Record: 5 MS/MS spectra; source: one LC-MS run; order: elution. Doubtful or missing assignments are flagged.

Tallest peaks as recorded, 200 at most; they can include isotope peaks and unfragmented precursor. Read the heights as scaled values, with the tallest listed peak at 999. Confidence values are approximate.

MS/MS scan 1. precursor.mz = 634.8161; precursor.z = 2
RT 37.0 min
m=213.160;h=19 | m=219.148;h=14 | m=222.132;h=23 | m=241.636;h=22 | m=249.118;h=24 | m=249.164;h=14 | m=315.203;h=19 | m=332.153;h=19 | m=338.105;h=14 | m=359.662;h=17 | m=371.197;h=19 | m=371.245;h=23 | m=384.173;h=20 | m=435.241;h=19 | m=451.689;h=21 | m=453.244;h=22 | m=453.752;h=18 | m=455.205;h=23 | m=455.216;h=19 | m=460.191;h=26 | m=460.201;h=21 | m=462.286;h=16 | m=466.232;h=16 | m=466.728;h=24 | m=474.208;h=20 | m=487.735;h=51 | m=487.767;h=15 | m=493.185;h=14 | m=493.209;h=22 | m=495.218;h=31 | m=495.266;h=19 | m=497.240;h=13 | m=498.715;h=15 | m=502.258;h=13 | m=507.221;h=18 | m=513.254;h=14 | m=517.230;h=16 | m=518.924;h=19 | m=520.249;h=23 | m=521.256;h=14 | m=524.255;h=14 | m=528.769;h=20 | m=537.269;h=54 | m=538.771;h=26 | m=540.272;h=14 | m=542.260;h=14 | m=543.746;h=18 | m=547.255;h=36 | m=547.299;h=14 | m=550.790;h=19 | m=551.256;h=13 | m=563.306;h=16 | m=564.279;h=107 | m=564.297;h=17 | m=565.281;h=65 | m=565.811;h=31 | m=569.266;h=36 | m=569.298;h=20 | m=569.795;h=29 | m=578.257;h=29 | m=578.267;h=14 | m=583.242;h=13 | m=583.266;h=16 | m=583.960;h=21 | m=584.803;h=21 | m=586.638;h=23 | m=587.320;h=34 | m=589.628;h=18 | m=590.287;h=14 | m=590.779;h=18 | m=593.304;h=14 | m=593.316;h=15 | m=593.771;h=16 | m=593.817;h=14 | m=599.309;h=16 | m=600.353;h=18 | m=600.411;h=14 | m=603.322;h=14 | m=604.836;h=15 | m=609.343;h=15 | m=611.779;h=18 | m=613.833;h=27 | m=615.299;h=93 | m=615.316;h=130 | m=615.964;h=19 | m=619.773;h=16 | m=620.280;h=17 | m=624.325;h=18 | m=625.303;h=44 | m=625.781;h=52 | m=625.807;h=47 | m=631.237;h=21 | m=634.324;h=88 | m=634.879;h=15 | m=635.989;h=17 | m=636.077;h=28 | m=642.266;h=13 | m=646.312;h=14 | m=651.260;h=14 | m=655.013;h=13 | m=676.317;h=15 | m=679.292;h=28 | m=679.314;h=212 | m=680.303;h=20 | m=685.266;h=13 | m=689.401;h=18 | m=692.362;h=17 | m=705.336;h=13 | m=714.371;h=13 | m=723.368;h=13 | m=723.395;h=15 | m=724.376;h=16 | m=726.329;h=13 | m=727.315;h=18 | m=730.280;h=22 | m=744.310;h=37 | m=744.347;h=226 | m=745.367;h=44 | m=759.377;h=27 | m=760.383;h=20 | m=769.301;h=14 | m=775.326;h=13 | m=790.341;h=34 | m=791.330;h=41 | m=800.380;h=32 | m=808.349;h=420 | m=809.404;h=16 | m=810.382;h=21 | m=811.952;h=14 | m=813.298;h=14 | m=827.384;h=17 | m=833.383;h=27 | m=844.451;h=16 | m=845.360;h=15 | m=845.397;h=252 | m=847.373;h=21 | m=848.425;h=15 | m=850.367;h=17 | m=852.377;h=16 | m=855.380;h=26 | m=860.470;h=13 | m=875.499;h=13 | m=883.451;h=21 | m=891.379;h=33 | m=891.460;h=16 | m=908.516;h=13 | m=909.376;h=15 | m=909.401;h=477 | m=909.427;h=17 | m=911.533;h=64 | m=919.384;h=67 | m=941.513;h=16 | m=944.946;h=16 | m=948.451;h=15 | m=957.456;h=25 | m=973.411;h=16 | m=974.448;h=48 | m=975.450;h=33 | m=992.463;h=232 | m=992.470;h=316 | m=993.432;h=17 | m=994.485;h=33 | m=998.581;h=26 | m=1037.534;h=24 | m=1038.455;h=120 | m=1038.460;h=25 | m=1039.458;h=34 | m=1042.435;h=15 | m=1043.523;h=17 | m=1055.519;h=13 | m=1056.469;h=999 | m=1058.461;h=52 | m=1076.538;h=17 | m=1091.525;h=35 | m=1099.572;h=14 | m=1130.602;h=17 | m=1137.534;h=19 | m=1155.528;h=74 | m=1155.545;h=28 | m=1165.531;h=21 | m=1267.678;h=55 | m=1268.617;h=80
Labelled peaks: 435.24: y3; 564.28: y4; 679.31: y5; 808.35: y6; 909.40: y7; 455.21: y7++; 1056.47: y8; 1155.53: y9; 578.27: y9++; 213.16: b2; 705.34: b6; 547.26: y4-NH3; 790.34: y6-H2O; 791.33: y6-NH3; 845.40: y7-CH4SO; 891.38: y7-H2O; 992.47: y8-CH4SO; 1038.46: y8-H2O; 1137.53: y9-H2O; 569.27: y9-H2O++; 625.81: precursor-H2O++; 1268.62: precursor; 565.28: y4 13C; 1039.46: y8-H2O 13C
Sequence: LVFTQ[Deamidated]DELM[Oxidation]R
ID confidence: 0.99
Other contenders: none
PTMs: deamidation on Q5 and oxidation on M9
Calculated monoisotopic mass: 1267.6118 Da
Observed mass: 1267.618 Da

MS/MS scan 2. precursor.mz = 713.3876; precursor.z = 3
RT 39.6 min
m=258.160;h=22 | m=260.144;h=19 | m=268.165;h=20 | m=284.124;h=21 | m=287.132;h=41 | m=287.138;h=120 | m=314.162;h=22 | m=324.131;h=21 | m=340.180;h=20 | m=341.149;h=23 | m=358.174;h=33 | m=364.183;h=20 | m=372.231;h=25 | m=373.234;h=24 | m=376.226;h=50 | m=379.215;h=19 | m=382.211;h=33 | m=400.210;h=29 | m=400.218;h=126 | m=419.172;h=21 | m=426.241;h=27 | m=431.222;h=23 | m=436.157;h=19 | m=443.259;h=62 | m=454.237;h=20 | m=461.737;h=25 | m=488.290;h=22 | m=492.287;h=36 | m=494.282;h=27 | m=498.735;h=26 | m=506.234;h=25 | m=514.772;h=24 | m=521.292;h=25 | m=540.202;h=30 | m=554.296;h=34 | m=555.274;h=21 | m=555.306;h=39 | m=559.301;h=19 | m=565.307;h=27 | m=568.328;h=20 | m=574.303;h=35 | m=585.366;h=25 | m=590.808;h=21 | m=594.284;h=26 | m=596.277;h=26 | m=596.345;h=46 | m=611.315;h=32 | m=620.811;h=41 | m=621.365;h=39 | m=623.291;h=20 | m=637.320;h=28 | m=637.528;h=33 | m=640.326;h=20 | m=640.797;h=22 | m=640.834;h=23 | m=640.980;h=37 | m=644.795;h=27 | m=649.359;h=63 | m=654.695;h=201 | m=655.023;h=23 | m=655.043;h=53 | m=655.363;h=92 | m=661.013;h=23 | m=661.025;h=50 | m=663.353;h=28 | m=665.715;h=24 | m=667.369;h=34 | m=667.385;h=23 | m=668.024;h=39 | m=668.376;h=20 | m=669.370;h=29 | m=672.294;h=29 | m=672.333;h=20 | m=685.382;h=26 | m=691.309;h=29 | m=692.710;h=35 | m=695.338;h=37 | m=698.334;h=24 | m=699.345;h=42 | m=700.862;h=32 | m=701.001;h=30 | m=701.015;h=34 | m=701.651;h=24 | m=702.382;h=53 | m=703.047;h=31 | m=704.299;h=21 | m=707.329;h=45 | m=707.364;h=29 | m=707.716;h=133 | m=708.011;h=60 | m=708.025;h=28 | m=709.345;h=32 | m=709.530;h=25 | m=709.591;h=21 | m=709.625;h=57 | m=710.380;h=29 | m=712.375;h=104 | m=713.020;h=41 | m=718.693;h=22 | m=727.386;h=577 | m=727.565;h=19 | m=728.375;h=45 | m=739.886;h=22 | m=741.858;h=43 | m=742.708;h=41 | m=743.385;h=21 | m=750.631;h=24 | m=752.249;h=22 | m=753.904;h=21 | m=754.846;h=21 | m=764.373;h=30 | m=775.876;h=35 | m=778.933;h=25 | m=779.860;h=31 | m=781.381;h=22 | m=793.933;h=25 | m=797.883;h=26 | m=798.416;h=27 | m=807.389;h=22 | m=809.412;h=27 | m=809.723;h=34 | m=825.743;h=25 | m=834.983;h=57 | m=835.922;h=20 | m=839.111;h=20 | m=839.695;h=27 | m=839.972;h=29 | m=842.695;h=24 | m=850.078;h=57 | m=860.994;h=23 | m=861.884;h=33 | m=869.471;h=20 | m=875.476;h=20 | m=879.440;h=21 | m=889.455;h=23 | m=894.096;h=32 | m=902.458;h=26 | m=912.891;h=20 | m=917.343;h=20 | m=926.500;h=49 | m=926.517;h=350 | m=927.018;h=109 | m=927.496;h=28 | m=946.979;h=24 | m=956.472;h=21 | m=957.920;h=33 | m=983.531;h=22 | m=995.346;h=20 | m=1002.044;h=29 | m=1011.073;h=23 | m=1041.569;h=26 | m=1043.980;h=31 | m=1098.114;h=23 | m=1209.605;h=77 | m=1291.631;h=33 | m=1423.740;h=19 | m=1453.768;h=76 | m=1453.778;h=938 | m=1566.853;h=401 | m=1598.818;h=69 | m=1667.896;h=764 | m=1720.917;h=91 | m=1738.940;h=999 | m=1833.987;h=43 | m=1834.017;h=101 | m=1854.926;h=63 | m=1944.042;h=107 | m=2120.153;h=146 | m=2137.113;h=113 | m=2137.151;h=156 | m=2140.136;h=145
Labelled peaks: 585.37: y5; 1041.57: y9; 521.29: y9++; 1453.77: y13; 727.39: y13++; 1566.85: y14; 1667.90: y15; 1738.94: y16; 926.52: y17++; 287.14: b3; 400.22: b4; 685.38: b7; 946.98: b18++; 568.33: y5-NH3; 1720.92: y16-H2O; 1834.02: y17-H2O; 382.21: b4-H2O; 454.24: b5-NH3; 554.30: b6-H2O; 555.27: b6-NH3; 667.37: b7-H2O; 1209.61: b12-NH3; 707.72: precursor-NH3+++; 668.38: b7-H2O 13C; 927.02: y17++ 13C
Sequence: TGQLATIPISDQ[Deamidated]GRNPIEVK
ID confidence: 0.55
Other contenders: TGQLATIPISDQGRN[Deamidated]PIEVK (0.20); TGQIATIPISDQ[Deamidated]GRNPIEVK (0.10)
Observed mass: 2137.141 Da

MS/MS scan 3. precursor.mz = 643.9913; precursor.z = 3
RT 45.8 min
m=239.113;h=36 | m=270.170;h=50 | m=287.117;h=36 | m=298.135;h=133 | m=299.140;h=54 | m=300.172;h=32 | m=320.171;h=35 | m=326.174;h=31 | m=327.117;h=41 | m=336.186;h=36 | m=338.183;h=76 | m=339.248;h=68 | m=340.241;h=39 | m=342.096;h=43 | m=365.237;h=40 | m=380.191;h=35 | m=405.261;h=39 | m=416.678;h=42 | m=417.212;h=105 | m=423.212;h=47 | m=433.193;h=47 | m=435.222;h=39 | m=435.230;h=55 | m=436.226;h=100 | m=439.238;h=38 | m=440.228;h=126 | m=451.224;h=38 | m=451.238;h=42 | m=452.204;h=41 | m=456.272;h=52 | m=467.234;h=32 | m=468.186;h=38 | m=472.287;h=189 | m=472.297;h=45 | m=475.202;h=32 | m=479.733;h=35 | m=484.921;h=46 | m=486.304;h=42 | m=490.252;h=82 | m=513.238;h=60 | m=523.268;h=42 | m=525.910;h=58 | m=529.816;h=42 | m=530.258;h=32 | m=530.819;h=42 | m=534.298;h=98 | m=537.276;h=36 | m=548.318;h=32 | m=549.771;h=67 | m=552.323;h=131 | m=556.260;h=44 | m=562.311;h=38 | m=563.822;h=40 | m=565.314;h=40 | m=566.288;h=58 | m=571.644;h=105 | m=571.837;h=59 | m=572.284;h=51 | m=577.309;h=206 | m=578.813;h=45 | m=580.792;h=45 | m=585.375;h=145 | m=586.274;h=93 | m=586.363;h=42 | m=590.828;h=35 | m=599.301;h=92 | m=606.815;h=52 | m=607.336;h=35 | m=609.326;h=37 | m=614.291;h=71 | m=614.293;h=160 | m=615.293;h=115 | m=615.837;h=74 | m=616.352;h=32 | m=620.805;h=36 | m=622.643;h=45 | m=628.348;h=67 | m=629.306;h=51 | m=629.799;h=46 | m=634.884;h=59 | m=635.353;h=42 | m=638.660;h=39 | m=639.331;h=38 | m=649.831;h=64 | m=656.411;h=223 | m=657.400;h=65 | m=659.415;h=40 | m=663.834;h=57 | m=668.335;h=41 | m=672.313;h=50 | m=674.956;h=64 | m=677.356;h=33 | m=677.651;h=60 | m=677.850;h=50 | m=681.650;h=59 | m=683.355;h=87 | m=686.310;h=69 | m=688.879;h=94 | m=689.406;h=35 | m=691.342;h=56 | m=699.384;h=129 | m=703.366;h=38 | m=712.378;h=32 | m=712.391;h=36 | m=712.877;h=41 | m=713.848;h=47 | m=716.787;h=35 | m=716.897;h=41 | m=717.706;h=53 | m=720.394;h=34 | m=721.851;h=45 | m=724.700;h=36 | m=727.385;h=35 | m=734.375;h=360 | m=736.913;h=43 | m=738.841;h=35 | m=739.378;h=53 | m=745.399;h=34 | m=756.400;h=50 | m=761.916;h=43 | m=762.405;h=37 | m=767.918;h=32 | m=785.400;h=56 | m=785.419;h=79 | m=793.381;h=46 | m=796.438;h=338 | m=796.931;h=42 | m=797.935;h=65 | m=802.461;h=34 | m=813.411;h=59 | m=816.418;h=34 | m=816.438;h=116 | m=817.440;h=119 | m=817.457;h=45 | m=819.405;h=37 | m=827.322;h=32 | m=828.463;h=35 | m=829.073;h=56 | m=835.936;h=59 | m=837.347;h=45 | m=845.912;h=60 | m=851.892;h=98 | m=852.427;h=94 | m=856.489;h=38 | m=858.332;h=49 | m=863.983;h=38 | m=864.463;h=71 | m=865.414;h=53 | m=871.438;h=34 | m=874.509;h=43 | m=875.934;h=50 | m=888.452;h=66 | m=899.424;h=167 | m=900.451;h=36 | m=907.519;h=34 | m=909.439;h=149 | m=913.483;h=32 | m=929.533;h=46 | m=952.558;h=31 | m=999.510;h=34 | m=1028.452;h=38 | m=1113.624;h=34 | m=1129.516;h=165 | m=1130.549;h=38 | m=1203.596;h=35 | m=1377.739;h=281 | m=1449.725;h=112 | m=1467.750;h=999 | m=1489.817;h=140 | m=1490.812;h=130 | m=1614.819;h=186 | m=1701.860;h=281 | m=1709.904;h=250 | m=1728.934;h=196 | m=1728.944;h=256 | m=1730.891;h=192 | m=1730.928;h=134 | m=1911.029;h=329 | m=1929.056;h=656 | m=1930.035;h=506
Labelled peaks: 451.22: y3; 614.29: y4; 727.39: y5; 899.42: y7; 1129.52: y9; 629.31: y10++; 1467.75: y12; 734.38: y12++; 1614.82: y13; 1701.86: y14; 1203.60: b11; 556.26: y9-H2O++; 620.81: y10-NH3++; 1449.73: y12-H2O; 298.14: b3-H2O; 649.83: b12-H2O++; 486.30: int(FPLK); 299.14: b3-H2O 13C; 615.29: y4 13C
Sequence: LDSFPLKTEN[Deamidated]GIYEFR
ID confidence: 0.85
Other contenders: none
PTMs: deamidation on N10
Calculated monoisotopic mass: 1928.9520 Da
Observed mass: 1928.952 Da

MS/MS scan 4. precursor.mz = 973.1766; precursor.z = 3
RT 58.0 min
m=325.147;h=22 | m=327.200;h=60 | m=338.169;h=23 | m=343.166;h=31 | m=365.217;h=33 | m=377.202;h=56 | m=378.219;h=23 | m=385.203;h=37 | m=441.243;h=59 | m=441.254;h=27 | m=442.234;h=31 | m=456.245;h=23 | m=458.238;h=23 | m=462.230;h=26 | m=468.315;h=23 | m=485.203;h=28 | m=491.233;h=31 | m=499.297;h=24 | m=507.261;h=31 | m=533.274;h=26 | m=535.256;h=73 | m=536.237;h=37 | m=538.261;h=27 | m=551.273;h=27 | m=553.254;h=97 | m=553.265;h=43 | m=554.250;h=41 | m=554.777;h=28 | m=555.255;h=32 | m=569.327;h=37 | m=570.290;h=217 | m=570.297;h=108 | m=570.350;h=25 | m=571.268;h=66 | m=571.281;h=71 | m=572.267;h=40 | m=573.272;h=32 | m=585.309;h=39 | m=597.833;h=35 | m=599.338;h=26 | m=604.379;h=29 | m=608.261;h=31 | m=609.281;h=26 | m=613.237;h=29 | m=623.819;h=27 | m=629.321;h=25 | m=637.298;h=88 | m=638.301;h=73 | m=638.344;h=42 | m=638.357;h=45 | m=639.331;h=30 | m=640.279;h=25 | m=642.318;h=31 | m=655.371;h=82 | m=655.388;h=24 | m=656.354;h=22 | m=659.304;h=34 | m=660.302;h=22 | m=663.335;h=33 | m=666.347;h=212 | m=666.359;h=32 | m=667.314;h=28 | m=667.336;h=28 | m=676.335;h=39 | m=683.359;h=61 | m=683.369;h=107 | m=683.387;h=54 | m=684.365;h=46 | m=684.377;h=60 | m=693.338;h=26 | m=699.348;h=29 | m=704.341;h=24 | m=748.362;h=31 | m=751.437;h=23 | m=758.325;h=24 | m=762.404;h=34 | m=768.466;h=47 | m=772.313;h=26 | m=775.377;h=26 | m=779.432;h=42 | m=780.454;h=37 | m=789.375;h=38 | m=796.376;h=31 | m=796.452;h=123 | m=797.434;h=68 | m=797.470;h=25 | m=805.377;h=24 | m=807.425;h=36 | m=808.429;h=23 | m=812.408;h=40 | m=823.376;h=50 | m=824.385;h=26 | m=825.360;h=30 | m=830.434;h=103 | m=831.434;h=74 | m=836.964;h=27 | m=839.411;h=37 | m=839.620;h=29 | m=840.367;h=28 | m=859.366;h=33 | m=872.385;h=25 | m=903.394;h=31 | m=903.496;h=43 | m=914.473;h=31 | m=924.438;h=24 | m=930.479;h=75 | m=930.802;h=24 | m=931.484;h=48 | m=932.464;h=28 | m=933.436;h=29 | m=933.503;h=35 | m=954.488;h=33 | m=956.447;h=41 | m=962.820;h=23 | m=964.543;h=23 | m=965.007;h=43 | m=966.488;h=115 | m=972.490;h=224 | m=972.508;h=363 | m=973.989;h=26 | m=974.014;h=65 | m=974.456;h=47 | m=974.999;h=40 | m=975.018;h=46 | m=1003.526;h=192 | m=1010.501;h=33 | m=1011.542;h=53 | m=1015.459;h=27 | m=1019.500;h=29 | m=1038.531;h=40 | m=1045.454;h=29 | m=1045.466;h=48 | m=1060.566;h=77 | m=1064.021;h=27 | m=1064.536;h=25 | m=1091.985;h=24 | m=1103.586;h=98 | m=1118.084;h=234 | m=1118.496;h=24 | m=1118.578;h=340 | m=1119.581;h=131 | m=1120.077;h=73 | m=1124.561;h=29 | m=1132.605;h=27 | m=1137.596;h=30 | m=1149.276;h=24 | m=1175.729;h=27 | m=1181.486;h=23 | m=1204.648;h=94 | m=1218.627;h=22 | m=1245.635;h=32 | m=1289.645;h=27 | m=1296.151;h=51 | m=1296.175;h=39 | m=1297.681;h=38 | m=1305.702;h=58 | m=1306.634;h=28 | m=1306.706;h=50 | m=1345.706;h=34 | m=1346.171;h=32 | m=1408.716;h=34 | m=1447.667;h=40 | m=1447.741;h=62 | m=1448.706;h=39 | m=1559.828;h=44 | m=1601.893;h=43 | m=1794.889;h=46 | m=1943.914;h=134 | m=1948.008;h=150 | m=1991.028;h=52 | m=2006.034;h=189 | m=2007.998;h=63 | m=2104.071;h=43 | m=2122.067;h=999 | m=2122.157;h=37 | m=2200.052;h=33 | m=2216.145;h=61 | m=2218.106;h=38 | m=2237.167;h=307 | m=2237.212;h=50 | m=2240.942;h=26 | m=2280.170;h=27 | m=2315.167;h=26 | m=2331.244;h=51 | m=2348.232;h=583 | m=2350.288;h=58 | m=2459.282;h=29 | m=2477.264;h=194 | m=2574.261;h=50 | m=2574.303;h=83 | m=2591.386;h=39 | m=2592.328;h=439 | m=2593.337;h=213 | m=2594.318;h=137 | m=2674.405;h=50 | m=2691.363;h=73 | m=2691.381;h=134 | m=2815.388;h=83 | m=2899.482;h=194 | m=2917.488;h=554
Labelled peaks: 377.20: y3; 604.38: y5; 903.50: y8; 623.82: y11++; 1559.83: y14; 836.96: y15++; 2122.07: y19; 1118.08: y20++; 2348.23: y21; 2477.26: y22; 1296.18: y23++; 1345.71: y24++; 327.20: b3; 441.24: b4; 570.29: b5; 683.37: b6; 796.45: b7; 1245.64: b11; 966.49: y17-H2O++; 2104.07: y19-H2O; 2218.11: y20-NH3; 2331.24: y21-NH3; 2459.28: y22-H2O; 2574.30: y23-NH3; 553.27: b5-NH3; 666.35: b6-NH3; 779.43: b7-NH3; 1064.54: b10-H2O; 768.47: a7; 456.25: int(VNEL); 684.38: b6 13C; 1118.58: y20++ 13C
Sequence: LNVNELIN[Deamidated]GNYLISLDLDNGQKVTEK
ID confidence: 0.50
Other contenders: LNVNELINGN[Deamidated]YLISLDLDNGQKVTEK (0.35)
Observed mass: 2916.508 Da

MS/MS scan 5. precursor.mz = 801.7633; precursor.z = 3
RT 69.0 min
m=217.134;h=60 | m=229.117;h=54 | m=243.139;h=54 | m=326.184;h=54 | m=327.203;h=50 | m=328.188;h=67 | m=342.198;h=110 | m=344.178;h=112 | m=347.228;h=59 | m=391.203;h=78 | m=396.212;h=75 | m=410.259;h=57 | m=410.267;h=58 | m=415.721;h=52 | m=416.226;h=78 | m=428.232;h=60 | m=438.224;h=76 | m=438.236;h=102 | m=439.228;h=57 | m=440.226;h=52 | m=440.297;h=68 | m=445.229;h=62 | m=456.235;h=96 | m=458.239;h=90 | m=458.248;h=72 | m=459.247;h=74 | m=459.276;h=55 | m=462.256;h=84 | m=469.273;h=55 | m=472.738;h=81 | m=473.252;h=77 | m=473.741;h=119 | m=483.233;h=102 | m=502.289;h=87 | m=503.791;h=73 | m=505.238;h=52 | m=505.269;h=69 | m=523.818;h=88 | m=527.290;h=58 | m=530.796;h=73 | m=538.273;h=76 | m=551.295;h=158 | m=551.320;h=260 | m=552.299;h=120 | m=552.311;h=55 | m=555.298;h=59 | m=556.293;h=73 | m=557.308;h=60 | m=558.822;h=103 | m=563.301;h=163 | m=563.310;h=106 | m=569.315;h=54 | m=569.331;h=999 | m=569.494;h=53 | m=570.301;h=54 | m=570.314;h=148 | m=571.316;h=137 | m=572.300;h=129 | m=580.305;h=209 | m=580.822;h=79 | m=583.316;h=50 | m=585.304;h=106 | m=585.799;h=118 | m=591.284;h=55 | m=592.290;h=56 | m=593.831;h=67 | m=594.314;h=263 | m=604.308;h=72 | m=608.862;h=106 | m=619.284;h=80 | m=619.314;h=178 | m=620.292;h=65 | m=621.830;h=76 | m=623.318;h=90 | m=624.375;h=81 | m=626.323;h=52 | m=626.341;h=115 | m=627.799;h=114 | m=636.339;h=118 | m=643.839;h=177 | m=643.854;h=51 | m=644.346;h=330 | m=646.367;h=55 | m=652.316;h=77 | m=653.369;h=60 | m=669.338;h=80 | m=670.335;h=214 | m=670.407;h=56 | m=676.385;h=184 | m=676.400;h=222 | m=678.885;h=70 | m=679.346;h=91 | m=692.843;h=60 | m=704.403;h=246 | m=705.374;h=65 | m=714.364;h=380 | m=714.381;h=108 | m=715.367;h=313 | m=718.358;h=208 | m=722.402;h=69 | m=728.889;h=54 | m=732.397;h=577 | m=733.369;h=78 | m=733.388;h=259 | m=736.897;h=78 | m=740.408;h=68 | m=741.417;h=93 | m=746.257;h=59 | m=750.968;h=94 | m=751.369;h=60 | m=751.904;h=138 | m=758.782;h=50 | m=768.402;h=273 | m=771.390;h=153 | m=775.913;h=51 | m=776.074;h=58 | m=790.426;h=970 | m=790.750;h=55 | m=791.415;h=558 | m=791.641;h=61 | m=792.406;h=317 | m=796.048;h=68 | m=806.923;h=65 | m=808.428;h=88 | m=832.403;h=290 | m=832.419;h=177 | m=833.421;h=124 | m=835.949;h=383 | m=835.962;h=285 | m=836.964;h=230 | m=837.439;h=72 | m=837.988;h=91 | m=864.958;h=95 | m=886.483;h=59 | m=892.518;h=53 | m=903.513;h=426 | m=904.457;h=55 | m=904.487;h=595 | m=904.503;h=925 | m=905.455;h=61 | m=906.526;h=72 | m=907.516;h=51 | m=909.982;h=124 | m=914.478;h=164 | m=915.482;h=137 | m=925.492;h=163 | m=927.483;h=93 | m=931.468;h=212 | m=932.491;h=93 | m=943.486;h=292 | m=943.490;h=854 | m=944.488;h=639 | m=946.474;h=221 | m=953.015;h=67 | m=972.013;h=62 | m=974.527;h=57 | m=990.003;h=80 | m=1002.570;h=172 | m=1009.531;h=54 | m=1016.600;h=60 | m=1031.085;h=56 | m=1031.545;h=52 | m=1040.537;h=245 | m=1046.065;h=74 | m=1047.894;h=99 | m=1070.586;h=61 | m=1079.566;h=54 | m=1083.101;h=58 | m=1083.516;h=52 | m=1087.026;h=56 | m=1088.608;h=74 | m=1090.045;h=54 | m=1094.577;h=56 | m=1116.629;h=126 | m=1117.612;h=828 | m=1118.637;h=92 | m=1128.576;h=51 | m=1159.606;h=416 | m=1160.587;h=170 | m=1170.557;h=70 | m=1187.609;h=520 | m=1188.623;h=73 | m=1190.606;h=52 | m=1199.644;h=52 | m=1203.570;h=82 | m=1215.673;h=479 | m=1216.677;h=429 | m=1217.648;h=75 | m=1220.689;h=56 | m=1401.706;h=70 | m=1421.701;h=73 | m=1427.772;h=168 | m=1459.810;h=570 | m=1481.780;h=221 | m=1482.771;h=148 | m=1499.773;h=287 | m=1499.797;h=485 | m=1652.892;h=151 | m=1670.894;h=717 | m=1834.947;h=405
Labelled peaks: 347.23: y3; 462.26: y4; 563.30: y5; 676.39: y6; 790.43: y7; 903.51: y8; 1002.57: y9; 1116.63: y10; 558.82: y10++; 1215.67: y11; 1459.81: y13; 1670.89: y15; 835.96: y15++; 229.12: b2; 342.20: b3; 569.33: b5; 732.40: b6; 943.49: b8; 1040.54: b9; 1187.61: b10; 1499.80: b13; 445.23: y4-NH3; 886.48: y8-NH3; 1652.89: y15-H2O; 438.24: b4-H2O; 551.32: b5-H2O; 552.31: b5-NH3; 714.38: b6-H2O; 925.49: b8-H2O; 1481.78: b13-H2O; 1159.61: a10; 327.20: int(VIN); 458.24: int(NPFV); 557.31: int(PFVNV); 669.34: int(PNPFVN); 670.34: int(PNPFVN) 13C; 944.49: b8 13C; 1188.62: b10 13C; 1216.68: y11 13C; 1482.77: b13-H2O 13C
Sequence: EVINLYPNPFVNVINITDISK with an M+1 precursor
ID confidence: 0.85
Other contenders: none
PTMs: none
Calculated monoisotopic mass: 2401.2893 Da
Observed mass: 2402.268 Da (M+1 peak)

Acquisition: The analysed material came from Chryseobacterium nematophagum. The study asks how Rhs toxin complexes (RtnA, RtnB, RtnC) of Chryseobacterium nematophagum are secreted and whether secretion depends on the type IX secretion system. Culture supernatant proteins (secretomes) from wild type and a T9SS mutant were compared by label-free proteomics, three replicates each. Recorded for this sample: material: culture supernatant (secreted proteins); genotype: wild type; time: overnight culture; extract: TCA precipitation. Proteins were subjected to digestion with trypsin. Note that the instrument was timsTOF HT.